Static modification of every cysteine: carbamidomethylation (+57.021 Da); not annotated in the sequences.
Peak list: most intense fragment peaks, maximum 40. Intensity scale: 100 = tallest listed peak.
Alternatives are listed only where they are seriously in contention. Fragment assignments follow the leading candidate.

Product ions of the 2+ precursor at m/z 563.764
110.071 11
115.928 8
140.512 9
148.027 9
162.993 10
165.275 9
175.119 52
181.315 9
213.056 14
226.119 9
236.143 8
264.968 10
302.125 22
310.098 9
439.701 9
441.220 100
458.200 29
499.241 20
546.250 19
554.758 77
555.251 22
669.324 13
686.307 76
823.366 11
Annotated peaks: imm. H 110.071, y1 175.119, y3 441.220, b4 458.200, y8^2 499.241, parent-H2O^2 554.758, parent-NH3^2 555.251, y5 669.324, b6 686.307, b7 823.366
Candidate peptides:
1. ERGDIN(deam)HER (prob. 95%)
Mods: deamidation on N6
Formula: C44H71N17O18
Calculated mass: 1125.5163 Da
Source protein: Sodium/potassium-transporting ATPase subunit beta-1 (Atp1b1, P14094)
Position in protein: 135-143
Neutral mass: 1125.513 Da
Residues whose order the peaks leave open: R2-D4, I5-N6

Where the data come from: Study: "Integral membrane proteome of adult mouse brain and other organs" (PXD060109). The sample was obtained from Mus musculus. The sample: genotype: wild type; material: forebrain; extract: integral membrane fraction (carbonate-extracted); time: adult. The peptides come from proteins digested with trypsin.